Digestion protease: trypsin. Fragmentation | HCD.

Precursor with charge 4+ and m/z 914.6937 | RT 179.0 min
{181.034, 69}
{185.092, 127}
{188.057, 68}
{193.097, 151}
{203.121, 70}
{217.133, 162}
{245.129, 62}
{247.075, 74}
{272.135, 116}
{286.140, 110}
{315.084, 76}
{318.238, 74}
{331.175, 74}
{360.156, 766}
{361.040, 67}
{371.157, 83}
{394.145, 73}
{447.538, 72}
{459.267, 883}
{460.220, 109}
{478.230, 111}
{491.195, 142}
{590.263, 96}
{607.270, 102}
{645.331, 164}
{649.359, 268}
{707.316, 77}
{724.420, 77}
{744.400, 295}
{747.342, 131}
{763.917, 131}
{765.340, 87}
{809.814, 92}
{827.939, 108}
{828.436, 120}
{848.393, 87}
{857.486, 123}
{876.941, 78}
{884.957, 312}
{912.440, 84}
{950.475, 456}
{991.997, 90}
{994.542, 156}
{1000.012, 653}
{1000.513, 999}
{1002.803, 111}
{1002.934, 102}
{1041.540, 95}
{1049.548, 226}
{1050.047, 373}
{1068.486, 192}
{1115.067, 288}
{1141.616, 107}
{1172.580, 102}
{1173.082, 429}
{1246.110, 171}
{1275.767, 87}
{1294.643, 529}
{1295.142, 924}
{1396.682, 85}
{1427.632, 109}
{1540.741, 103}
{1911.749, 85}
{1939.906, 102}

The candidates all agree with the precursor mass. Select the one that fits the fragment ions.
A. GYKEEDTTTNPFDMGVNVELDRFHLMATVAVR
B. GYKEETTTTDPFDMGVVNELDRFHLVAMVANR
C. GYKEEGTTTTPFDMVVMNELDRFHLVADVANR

Answer: C, GYKEEGTTTTPFDMVVMNELDRFHLVADVANR. Matched ions (b and y): 2 for A, 4 for B and 21 for C.

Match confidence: very strong
Marked peaks: 193.097 -> a2, 217.133 -> PF-CO internal, 245.129 -> PF internal, 247.075 -> DM internal, 272.135 -> y2-NH3, 286.140 -> VAD internal, 331.175 -> b3-H2O, 360.156 -> PFD internal, 394.145 -> FDM internal, 459.267 -> y4, 460.220 -> b4-H2O, 478.230 -> b4, 491.195 -> PFDM internal, 590.263 -> PFDMV internal, 607.270 -> b5, 645.331 -> y6, 649.359 -> y11^2, 744.400 -> y7, 765.340 -> b7, 827.939 -> y14^2, 828.436 -> y14^2 13C, 857.486 -> y8, 884.957 -> y15^2, 950.475 -> y16^2, 994.542 -> y9, 1000.012 -> y17^2, 1000.513 -> y17^2 13C, 1049.548 -> y18^2, 1050.047 -> y18^2 13C, 1068.486 -> b10, 1115.067 -> y19^2, 1141.616 -> y10, 1172.580 -> y20^2, 1246.110 -> y21^2, 1294.643 -> y22^2, 1295.142 -> y22^2 13C, 1427.632 -> b13